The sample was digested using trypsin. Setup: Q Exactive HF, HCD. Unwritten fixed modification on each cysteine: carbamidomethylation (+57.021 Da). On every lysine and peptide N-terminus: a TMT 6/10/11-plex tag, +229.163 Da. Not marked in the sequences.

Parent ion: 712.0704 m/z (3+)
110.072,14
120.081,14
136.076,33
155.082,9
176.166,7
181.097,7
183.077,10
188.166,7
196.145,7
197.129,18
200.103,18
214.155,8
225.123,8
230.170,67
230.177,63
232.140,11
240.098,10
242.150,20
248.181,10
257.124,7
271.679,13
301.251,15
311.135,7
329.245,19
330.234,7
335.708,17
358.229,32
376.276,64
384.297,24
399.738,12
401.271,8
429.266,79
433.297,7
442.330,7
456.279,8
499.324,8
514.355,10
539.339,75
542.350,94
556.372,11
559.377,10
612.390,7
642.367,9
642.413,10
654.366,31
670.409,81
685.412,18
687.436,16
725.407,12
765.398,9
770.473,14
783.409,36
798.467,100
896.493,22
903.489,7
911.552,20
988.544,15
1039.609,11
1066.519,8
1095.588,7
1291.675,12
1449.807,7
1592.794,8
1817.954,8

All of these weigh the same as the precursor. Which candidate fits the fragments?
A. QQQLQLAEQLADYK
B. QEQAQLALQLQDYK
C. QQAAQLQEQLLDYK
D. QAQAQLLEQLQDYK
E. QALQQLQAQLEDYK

E, peptide QALQQLQAQLEDYK. b and y ions with a match: 7 for A, 4 for B, 4 for C, 5 for D and 13 for E.

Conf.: 0.99
Ions assigned: Imm-Y (136.076), int(QA) (200.103), int(LQ-CO) (214.155), whole tag (230.170), int(LQ) (242.150), int(QQ) (257.124), a1 (330.234), b1 (358.229), y1 (376.276), a2 (401.271), b2 (429.266), a3 (514.355), y2 (539.339), b3 (542.350), a4 (642.413), y3 (654.366), b4 (670.409), y4-H2O (765.398), a5 (770.473), y4 (783.409), b5 (798.467), y5 (896.493), b6 (911.552), b7 (1039.609), y7 (1095.588)